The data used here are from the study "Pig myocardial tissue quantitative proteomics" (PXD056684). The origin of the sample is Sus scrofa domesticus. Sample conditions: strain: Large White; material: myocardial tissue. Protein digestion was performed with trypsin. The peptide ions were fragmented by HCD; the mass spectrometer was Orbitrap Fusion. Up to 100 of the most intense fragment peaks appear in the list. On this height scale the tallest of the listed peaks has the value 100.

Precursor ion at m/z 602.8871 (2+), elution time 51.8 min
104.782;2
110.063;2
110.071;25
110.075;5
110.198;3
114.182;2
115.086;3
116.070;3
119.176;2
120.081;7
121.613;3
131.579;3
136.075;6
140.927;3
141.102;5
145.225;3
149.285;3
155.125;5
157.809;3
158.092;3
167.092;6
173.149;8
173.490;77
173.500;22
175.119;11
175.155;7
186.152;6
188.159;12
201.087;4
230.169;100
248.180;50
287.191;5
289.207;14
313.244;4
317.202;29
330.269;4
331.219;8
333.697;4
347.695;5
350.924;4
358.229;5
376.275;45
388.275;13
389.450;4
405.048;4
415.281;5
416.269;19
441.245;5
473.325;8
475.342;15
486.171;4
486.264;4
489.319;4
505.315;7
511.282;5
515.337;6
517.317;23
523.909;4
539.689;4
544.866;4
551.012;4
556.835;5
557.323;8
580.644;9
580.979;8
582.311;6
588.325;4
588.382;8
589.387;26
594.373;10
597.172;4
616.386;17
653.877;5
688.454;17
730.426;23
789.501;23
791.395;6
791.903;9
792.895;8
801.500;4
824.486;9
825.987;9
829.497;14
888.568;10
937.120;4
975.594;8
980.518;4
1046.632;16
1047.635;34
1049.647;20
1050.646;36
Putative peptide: [+229.1629]-SVTVNVK[+229.1629] (99%)
PTMs: a TMT 6/10/11-plex tag on the N-terminus and a TMT 6/10/11-plex tag on K7; Chemical formula: C48[13C]8H99N11[15N]2O15; Mass error: +0.3 ppm; Intensity explained: 40%; Cleavages seen: 6 of 6; Residues whose order the peaks leave open: none
Interpreted peaks:
230.169 whole tag
376.275 y1
317.202 b1
589.387 y3
789.501 y5
517.317 b3
730.426 b5
416.269 b2
688.454 y4
616.386 b4
475.342 y2
829.497 b6
289.207 a1
388.275 a2
888.568 y6
594.373 p-NH3(2+)
801.500 a6
489.319 a3